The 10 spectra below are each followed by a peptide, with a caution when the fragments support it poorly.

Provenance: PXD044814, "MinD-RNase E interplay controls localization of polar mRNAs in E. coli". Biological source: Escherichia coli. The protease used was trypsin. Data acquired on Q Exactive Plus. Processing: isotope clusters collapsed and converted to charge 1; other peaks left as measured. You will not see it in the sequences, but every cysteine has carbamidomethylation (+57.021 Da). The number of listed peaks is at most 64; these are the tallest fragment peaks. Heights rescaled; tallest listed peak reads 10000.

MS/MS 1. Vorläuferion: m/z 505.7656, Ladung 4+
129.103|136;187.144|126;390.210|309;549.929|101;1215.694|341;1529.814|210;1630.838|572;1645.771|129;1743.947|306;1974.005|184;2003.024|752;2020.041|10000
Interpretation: HFGVSNFTPAQFALLQSR (confidence 0.60)
Explained peaks:
- precursor, 2020.04
- b15, 1630.84
- y3, 390.21

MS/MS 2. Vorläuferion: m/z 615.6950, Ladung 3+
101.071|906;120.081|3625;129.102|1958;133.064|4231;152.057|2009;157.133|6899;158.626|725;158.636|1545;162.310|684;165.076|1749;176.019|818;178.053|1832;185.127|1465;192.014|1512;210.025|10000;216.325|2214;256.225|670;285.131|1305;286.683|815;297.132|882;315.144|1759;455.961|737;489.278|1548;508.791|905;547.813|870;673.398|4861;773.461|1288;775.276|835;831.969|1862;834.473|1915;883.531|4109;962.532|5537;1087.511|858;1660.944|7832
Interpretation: ALDIRPPAQPLALVSGAR (confidence 0.90)
Intensity explained: 45%
From protein: Outer membrane protein assembly factor BamC (bamC, P0A903)
Position in protein: 79-96
Order not fixed by the main ion series: A1-L2, I4-A8, P10-L11, A12-L13, V14-R18
Explained peaks:
- y16, 1660.94
- a2, 157.13
- b9, 962.53
- y7, 673.40
- y9, 883.53
- b8, 834.47
- y5, 489.28
- b2, 185.13
- y15++, 773.46
- imm. Q, 101.07

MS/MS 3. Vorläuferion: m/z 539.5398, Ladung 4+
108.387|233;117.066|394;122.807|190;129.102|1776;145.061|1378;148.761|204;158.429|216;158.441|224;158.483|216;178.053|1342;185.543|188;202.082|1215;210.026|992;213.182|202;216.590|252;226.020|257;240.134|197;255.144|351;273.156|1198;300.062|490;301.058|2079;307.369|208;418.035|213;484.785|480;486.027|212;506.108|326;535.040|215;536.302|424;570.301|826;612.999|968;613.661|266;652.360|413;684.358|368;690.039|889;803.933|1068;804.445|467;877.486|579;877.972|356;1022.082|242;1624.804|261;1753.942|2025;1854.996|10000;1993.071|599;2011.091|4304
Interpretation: SGGVTFAARPQDHSQKVNKK (confidence 0.90)
Intensity explained: 64%
From protein: Large ribosomal subunit protein uL4 (rplD, P60725)
Position in protein: 80-99
Order not fixed by the main ion series: A7-D12, H13-K20
Explained peaks:
- y16, 1855.00
- y18, 2011.09
- y15, 1753.94
- y1-H2O, 129.10
- b2, 145.06
- b3, 202.08
- y14++, 803.93
- y19+++, 690.04
- y18-H2O, 1993.07
- y15++, 877.49
- y8++, 484.79
- y14+++, 536.30
- a2, 117.07
- precursor-H2O++++, 535.04

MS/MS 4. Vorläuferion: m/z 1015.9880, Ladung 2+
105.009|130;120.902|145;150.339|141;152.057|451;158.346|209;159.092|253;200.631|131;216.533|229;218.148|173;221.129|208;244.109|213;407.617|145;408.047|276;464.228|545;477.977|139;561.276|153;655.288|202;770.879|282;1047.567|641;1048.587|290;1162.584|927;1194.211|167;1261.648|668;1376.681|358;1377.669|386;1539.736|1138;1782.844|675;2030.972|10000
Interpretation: FTGWYDVDLSEKGVSEAK (confidence 0.90)
Intensity explained: 27%
From protein: 2,3-bisphosphoglycerate-dependent phosphoglycerate mutase (gpmA, P62709)
Position in protein: 22-39
Order not fixed by the main ion series: F1-T2, G3-W4, L9-E16, A17-K18
Explained peaks:
- y14, 1539.74
- y11, 1162.58
- y16, 1782.84
- y12, 1261.65
- y10, 1047.57
- y13, 1376.68
- imm. W, 159.09
- a2, 221.13
- b5, 655.29
- y2, 218.15

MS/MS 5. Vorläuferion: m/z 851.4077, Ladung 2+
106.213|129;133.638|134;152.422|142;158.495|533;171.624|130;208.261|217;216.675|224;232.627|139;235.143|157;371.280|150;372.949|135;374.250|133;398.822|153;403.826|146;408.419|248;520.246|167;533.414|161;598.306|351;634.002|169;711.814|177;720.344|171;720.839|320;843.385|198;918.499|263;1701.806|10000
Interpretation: YVEDNYATKEDAKR (confidence 0.90)
Intensity explained: 76%
From protein: Acetate kinase (ackA, P0A6A5)
Position in protein: 288-301
Order not fixed by the main ion series: Y1-V2, E3-D4, N5-Y6, A7-D11, A12-R14
Explained peaks:
- precursor, 1701.81
- y10++, 598.31
- y8, 918.50
- y12-NH3++, 711.81
- y12++, 720.34
- a2, 235.14
- y3, 374.25

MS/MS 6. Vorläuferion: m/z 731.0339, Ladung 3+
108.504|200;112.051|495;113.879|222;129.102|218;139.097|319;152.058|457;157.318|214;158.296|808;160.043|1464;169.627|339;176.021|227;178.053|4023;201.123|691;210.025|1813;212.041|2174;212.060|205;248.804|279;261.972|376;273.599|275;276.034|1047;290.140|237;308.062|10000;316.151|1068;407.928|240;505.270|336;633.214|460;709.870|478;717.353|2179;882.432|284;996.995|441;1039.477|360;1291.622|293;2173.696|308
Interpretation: ISDLTDQKPEVTFPDTQTR (confidence 0.90)
Intensity explained: 15%
From protein: Glutathione/L-cysteine transport system ATP-binding/permease protein CydC (cydC, P23886)
Position in protein: 314-332
Order not fixed by the main ion series: I1-S2, L4-Q7, K8-F13, P14-D15, T16-R19
Explained peaks:
- y6, 717.35
- b3, 316.15
- b2, 201.12
- y12++, 709.87
- y4, 505.27

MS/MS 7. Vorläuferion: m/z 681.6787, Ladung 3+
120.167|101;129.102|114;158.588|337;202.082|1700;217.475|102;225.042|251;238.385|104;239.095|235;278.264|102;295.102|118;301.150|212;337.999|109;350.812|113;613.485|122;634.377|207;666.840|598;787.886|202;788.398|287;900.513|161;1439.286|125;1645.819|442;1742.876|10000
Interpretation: SNVPALEACPQKRGVCTR (confidence 0.90)
Intensity explained: 82%
From protein: Small ribosomal subunit protein uS12 (rpsL, P0A7S5)
Position in protein: 19-36
Order not fixed by the main ion series: S1-N2, A5-E7, A8-R18
Explained peaks:
- y15, 1742.88
- b2, 202.08
- y11++, 666.84
- y14, 1645.82
- b3, 301.15

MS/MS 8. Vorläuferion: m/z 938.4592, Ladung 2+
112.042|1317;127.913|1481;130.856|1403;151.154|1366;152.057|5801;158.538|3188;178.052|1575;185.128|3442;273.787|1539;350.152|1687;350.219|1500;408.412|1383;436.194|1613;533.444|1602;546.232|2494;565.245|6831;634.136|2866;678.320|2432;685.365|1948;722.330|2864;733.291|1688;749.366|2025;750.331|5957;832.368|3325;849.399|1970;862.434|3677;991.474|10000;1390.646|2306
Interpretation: ALTEANGDIELAIENM[Oxidation]R (confidence 0.99)
Intensity explained: 44%
From protein: Elongation factor Ts (tsf, P0A6P3)
Position in protein: 26-42
Order not fixed by the main ion series: A1-L2, T3-A5, N6-I9, N15-R17
Explained peaks:
- y8, 991.47
- y4, 565.25
- y7, 862.43
- b2, 185.13
- y13-H2O++, 722.33
- y5, 678.32
- y12, 1390.65
- y6, 749.37
- y3, 436.19

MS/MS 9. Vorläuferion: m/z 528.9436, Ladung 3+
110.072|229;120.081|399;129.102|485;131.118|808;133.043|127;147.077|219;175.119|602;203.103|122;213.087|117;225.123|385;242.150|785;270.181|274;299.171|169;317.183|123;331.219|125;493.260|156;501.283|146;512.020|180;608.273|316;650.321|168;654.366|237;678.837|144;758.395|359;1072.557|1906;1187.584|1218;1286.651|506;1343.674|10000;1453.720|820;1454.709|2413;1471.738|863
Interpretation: LQGVDSVMTPPERR (confidence 0.99)
Intensity explained: 83%
From protein: Probable acrylyl-CoA reductase AcuI (acuI, P26646)
Position in protein: 262-275
Order not fixed by the main ion series: V7-T9, P10-E12
Explained peaks:
- y12, 1343.67
- y13-NH3, 1454.71
- y9, 1072.56
- y10, 1187.58
- y13, 1471.74
- y13-H2O, 1453.72
- b2, 242.15
- y1, 175.12
- y11, 1286.65
- b2-NH3, 225.12
- y5, 654.37
- b3, 299.17
- y8++, 493.26
- y2, 331.22

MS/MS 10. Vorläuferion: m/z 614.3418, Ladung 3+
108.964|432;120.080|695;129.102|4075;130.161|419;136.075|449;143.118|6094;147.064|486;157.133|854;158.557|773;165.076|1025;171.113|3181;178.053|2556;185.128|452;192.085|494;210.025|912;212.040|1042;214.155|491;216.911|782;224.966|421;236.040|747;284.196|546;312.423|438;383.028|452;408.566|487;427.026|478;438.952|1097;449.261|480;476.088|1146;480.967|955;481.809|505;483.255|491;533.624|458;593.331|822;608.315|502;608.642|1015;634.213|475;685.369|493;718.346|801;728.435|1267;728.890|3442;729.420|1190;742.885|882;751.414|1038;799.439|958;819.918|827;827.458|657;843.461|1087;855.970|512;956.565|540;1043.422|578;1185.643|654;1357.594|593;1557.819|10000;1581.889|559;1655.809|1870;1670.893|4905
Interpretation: AVITGDVTQIDLPRNTK (confidence 0.90)
Intensity explained: 54%
From protein: PhoH-like protein (ybeZ, P0A9K5)
Position in protein: 265-281
Order not fixed by the main ion series: A1-V2, G5-V7, T8-Q9, L12-K17
Explained peaks:
- y14, 1557.82
- a2, 143.12
- y15, 1670.89
- y1-H2O, 129.10
- y13++, 728.89
- b2, 171.11
- y6, 728.44
- y7, 843.46
- y10++, 593.33
- y15-NH3++, 827.46
- y10, 1185.64
- b3, 284.20
- y8, 956.57